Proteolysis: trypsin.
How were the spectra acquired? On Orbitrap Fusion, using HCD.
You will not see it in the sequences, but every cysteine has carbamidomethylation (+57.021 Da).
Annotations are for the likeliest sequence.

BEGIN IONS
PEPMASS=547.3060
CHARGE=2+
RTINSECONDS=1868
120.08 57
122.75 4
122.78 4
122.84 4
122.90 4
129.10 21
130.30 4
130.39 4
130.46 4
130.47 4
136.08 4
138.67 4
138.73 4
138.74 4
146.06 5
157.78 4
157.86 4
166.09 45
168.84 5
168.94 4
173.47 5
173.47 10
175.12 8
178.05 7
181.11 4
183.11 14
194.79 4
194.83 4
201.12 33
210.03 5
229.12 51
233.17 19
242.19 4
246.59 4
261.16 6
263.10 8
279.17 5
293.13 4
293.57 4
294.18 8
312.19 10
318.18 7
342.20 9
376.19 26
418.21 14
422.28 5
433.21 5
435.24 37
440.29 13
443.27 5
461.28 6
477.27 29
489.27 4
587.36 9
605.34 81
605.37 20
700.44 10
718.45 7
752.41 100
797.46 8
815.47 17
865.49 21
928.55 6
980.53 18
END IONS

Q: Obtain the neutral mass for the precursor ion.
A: 1092.597 Da, where the mass equals 2 times (m/z − 1.00728).

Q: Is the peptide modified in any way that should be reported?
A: None to report.

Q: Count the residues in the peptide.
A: 9 residues in total.

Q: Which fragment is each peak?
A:
imm F 120.08
imm Y 136.08
y_1 175.12
a_2 201.12
b_2 229.12
int. IF-CO 233.17
int. IF 261.16
int. IFG 318.18
b_3 342.20
int. DIF 376.19
y_3-NH3 418.21
int. DIFG 433.21
y_3 435.24
a_4 461.28
b_4 489.27
y_5 605.34
y_6 752.41
y_7 865.49
y_8 980.53

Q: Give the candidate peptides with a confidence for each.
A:
1. LDIFGIPYR (confidence 99%)